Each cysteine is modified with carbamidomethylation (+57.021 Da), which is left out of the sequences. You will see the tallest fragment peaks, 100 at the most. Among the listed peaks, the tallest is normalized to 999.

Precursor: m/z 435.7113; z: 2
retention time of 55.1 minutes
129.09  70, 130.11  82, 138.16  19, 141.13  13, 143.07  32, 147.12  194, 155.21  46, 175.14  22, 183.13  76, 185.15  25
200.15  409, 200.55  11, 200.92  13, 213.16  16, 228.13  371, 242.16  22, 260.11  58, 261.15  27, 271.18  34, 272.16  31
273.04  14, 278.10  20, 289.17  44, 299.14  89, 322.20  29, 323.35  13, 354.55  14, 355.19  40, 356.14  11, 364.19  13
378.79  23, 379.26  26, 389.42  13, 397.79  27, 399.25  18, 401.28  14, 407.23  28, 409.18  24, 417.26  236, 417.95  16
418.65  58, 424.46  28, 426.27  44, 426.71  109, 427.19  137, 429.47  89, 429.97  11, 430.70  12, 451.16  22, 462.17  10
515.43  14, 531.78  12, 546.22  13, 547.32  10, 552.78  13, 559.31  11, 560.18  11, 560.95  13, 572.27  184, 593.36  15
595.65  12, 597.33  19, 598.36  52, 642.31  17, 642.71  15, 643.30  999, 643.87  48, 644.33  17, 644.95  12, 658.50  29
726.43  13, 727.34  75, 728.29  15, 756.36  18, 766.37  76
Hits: {"NLAYMMK": "very high"}
Modifications: none
Elemental formula: C38H63N9O10S2
Mass error: -6.8 ppm
Matched intensity: 59%
Bond coverage: 5 of 6
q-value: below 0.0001
Precursor neutral mass: 869.408 Da
Order taken from the database: none
Ions assigned: 147.12 is y1; 409.18 is y3; 572.27 is y4; 643.30 is y5; 322.20 is y5 2+; 378.79 is y6 2+; 228.13 is b2; 299.14 is b3; 129.09 is y1-H2O; 130.11 is y1-NH3; 260.11 is y2-H2O; 200.15 is a2; 271.18 is a3; 426.71 is p-H2O 2+

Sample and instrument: Taxon: Prymnesium parvum. Conditions of this sample: strain: 12B1; material: lyophilized cell pellet; extract: tryptic peptides (urea/SDS lysate). Peptides were produced with trypsin as the protease. Instrument: Orbitrap Fusion (fragmentation by CID). Fragment tolerance: 0.5 m/z.